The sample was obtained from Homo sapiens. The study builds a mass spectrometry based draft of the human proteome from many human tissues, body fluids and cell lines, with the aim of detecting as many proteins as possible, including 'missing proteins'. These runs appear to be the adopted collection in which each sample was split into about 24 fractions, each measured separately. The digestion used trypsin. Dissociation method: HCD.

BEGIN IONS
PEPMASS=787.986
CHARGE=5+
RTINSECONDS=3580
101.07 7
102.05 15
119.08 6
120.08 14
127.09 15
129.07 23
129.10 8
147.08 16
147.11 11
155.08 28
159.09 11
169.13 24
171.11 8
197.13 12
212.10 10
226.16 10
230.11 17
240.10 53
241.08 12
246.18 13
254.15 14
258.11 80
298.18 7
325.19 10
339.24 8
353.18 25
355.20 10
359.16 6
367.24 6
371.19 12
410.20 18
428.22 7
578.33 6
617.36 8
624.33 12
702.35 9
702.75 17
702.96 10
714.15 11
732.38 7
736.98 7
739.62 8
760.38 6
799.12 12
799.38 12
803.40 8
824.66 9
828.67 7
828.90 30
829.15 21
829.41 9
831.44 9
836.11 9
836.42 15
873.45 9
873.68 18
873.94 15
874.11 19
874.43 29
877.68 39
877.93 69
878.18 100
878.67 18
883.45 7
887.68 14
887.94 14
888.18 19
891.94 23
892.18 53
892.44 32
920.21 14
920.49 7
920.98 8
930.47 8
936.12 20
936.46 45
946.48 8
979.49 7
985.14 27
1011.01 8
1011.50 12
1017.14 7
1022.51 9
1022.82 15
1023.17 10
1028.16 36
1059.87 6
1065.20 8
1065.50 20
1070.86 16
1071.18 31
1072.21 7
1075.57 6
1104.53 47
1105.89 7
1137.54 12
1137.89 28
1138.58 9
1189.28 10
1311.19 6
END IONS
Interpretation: EQLGPVTQEFWDNLEKETEGLRQEMSKDLEEVK selected as M+1
Conf.: very likely
Other contenders: n/a
PTMs: none | Calculated monoisotopic mass: 3933.8942 Da | Bond coverage: 16 of 32 | From protein: Apolipoprotein A-I (APOA1, P02647) | Precursor neutral mass: 3934.894 Da (M+1 peak) | Stretches of unproven order: E1-Q2, P5-V6, D12-K16, T18-E19, G20-K27, L29-E31
Peak labels: 258.11 b2 | 240.10 b2-18 | 1104.53 y27(3+) | 936.46 y23(3+) iso1 | 1028.16 y25(3+) | 985.14 y24(3+) | 353.18 b3-18 | 936.12 y23(3+) | 874.11 y22(3+) | 410.20 b4-18 | 230.11 a2 | 1070.86 y26(3+) | 102.05 a1 | 836.42 b8-17 | 120.08 immonium F | 254.15 internal GPV | 246.18 y2 | 1137.54 b19(2+) | 371.19 b3 | 241.08 b2-17 | 624.33 b6 | 159.09 immonium W | 147.11 y1 | 355.20 internal GPVT | 831.44 y14(2+) | 1011.01 y17(2+) | 129.10 y1-18 | 617.36 y5 | 946.48 y16(2+) | 930.47 y8-17 | 101.07 immonium Q | 732.38 y6 | 298.18 internal PVT | 428.22 b4 | 367.24 internal LGPV | 359.16 internal TQE